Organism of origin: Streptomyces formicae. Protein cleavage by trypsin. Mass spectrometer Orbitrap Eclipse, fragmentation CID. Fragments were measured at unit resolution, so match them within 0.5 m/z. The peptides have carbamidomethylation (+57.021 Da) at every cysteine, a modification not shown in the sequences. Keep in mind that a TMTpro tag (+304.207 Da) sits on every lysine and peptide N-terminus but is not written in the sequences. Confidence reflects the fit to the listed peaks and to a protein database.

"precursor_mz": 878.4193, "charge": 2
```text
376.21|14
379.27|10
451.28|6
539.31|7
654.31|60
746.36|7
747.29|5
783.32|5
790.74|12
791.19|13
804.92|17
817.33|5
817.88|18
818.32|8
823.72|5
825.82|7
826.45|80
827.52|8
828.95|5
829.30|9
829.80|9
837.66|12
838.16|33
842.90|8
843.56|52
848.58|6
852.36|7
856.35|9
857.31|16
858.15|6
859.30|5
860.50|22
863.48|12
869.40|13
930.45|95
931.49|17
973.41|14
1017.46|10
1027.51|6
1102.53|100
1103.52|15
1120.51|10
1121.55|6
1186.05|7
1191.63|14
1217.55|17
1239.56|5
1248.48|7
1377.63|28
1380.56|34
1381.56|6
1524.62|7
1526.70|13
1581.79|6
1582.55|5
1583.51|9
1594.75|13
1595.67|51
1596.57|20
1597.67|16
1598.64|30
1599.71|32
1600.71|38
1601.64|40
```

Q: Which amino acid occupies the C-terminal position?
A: R = arginine.

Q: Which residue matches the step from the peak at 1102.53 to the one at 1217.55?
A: Peak-to-peak difference 115.02; matches aspartate (D), residue mass 115.03.

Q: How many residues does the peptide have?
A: The peptide has 13 residues.

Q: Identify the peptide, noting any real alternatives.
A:
1. AYDGDFFAGEFGR (prob. 0.99)

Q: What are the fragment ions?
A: 1102.53 y10+; 930.45 y8+; 826.45 b5+; 654.31 b3+; 1380.56 y12+; 1377.63 b10+; 1217.55 y11+; 931.49 y8+ M+1; 1103.52 y10+ M+1; 376.21 b1+; 973.41 b6+; 1191.63 b8+; 869.40 prec-H2O++; 1120.51 b7+; 379.27 y3+; 827.52 b5+ M+1; 539.31 b2+; 1524.62 b11+; 1248.48 b9+; 1581.79 b12+; 1121.55 b7+ M+1; 1381.56 y12+ M+1; 1027.51 y9-H2O+; 783.32 y7+